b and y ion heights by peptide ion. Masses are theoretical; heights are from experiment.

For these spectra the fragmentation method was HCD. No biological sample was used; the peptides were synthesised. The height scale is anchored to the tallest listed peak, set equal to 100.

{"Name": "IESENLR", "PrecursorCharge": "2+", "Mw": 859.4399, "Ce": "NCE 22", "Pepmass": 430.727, "Mz": [175.119, 243.134, 288.203, 309.664, 330.166, 374.185, 402.246, 531.289, 618.321, 747.363], "rel": [2, 36, 1, 1, 1, 1, 3, 4, 100, 37], "ion": ["y1", "b2", "y2", "y5^2+", "b3", "y6^2+", "y3", "y4", "y5", "y6"]}

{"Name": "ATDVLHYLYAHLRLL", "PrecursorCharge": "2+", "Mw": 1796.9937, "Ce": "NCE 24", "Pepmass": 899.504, "Mz": [132.102, 173.092, 245.186, 288.119, 387.187, 401.287, 500.271, 514.371, 637.330, 649.872, 651.430, 706.414, 722.467, 755.948, 777.415, 800.394, 813.462, 833.957, 885.531, 913.478, 998.615, 1076.541, 1147.578, 1161.678, 1284.637, 1298.737, 1411.821], "rel": [14, 7, 11, 41, 65, 30, 33, 25, 79, 100, 40, 36, 43, 40, 55, 58, 19, 63, 78, 43, 70, 16, 15, 96, 8, 70, 15], "ion": ["y1", "b2", "y2", "b3", "b4", "y3", "b5", "y4", "b6", "y10^2+", "y5", "y11^2+", "y6", "y12^2+", "b13^2+", "b7", "y13^2+", "b14^2+", "y7", "b8", "y8", "b9", "b10", "y9", "b11", "y10", "y11"]}

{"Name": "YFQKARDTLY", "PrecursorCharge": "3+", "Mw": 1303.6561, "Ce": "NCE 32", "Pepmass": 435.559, "Mz": [182.081, 284.150, 311.139, 397.719, 455.233, 505.756, 571.304, 738.378, 866.473, 1010.505], "rel": [100, 10, 14, 5, 15, 10, 15, 8, 8, 7], "ion": ["y1", "b4^2+", "b2", "b6^2+", "b7^2+", "b8^2+", "y9^2+", "y6", "y7", "b8"]}

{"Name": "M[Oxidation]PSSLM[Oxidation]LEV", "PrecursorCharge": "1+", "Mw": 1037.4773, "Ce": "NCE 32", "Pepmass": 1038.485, "Mz": [245.095, 332.127, 419.159, 507.248, 532.244, 679.279, 792.363, 891.449, 921.406], "rel": [100, 46, 46, 26, 96, 83, 31, 26, 45], "ion": ["b2", "b3", "b4", "y4", "b5", "b6", "b7", "y8", "b8"]}

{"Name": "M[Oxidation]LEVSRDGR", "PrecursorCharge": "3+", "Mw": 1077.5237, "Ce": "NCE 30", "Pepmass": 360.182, "Mz": [175.119, 232.140, 252.138, 261.127, 295.654, 345.188, 347.167, 409.709, 466.251, 590.300], "rel": [39, 99, 6, 2, 34, 74, 16, 100, 48, 2], "ion": ["y1", "y2", "y4^2+", "b2", "y5^2+", "y6^2+", "y3", "y7^2+", "y8^2+", "y5"]}

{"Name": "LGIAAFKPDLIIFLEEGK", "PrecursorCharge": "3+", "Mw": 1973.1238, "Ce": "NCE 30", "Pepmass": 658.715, "Mz": [147.113, 171.113, 204.134, 284.197, 333.177, 355.234, 361.690, 418.232, 426.271, 462.219, 573.340, 575.304, 637.356, 701.403, 722.372, 774.937, 810.456, 835.456, 845.974, 902.516, 913.514, 914.516, 931.027, 948.540, 1026.598, 1061.624, 1139.682, 1176.651, 1252.766, 1273.704, 1401.799], "rel": [9, 18, 17, 30, 20, 13, 5, 9, 4, 29, 12, 51, 6, 22, 100, 10, 28, 73, 76, 7, 14, 8, 38, 12, 54, 5, 35, 4, 4, 70, 4], "ion": ["y1", "b2", "y2", "b3", "y3", "b4", "y6^2+", "y7^2+", "b5", "y4", "b6", "y5", "y11^2+", "y12^2+", "y6", "y13^2+", "y14^2+", "y7", "y15^2+", "y16^2+", "b9", "b17^2+", "y17^2+", "y8", "b10", "y9", "b11", "y10", "b12", "y11", "y12"]}

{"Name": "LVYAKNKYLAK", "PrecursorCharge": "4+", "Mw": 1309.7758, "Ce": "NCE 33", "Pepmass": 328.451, "Mz": [147.113, 213.160, 218.150, 331.234, 368.721, 432.769, 468.287, 494.297, 549.819, 622.392, 736.435, 864.530, 935.567], "rel": [100, 8, 79, 44, 6, 26, 39, 47, 19, 17, 67, 22, 7], "ion": ["y1", "b2", "y2", "y3", "y6^2+", "y7^2+", "y8^2+", "y4", "y9^2+", "y5", "y6", "y7", "y8"]}

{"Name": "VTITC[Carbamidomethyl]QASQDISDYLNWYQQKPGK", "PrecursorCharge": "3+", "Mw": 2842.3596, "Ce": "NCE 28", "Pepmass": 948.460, "Mz": [147.113, 201.123, 204.134, 301.187, 314.207, 343.203, 415.255, 424.735, 429.282, 517.775, 557.341, 574.796, 631.338, 703.344, 712.870, 770.383, 774.381, 813.899, 848.462, 861.413, 870.441, 927.955, 989.472, 991.984, 1034.542, 1035.500, 1071.019, 1104.499, 1135.048, 1148.585, 1215.063, 1217.583, 1261.669, 1265.587, 1322.129, 1372.653, 1419.642, 1424.732, 1539.759, 1626.791, 1739.875], "rel": [4, 52, 6, 100, 7, 1, 29, 2, 26, 6, 10, 9, 5, 7, 6, 3, 9, 13, 30, 1, 10, 13, 3, 12, 15, 53, 59, 5, 32, 24, 42, 2, 10, 56, 15, 3, 3, 8, 5, 11, 3], "ion": ["y1", "b2", "y2", "y3", "b3", "y6^2+", "b4", "y7^2+", "y4", "y8^2+", "y5", "y9^2+", "y10^2+", "b6", "y11^2+", "y12^2+", "b7", "y13^2+", "y7", "b8", "y14^2+", "y15^2+", "b9", "y16^2+", "y8", "y17^2+", "y18^2+", "b10", "y19^2+", "y9", "y20^2+", "b11", "y10", "y21^2+", "y22^2+", "y23^2+", "b13", "y11", "y12", "y13", "y14"]}